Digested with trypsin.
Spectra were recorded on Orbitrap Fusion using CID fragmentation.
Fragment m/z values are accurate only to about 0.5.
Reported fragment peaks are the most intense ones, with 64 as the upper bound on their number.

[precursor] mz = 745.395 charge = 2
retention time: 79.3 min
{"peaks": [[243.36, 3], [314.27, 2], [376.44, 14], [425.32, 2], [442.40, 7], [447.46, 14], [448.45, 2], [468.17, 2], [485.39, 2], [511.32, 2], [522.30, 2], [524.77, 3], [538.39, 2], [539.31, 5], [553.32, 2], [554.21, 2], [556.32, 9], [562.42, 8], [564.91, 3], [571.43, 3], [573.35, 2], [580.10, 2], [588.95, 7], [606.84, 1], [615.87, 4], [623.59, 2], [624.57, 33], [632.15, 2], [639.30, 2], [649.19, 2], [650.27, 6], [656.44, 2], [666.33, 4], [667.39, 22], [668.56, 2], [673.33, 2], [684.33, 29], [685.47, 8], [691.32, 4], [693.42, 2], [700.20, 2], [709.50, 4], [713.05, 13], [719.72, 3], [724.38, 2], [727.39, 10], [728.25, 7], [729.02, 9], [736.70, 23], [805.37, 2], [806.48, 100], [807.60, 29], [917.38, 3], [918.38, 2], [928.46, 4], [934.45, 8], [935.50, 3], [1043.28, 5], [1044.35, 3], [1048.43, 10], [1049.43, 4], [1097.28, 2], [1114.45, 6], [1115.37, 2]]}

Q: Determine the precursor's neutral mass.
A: That works out to 1488.775 Da: (m/z − 1.00728) × 2.

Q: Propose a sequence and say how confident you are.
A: IEAQNQPFDAK(tmt) (0.99)

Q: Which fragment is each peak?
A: 243.36 b2 | 314.27 b3 | 376.44 y1 | 442.40 b4 | 447.46 y2 | 448.45 y2+i | 524.77 y7(2+) | 539.31 b5-NH3 | 556.32 b5 | 562.42 y3 | 588.95 y8(2+) | 624.57 y9(2+) | 666.33 b6-H2O | 667.39 b6-NH3 | 668.56 b6-NH3+i | 684.33 b6 | 685.47 b6+i | 709.50 y4 | 736.70 precursor-H2O(2+) | 806.48 y5 | 807.60 y5+i | 928.46 b8 | 934.45 y6 | 935.50 y6+i | 1048.43 y7 | 1049.43 y7+i | 1114.45 b10 | 1115.37 b10+i

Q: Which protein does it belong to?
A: Myosin-3 (Myh3, P13541), residues 25 to 35.

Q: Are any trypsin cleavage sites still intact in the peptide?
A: None.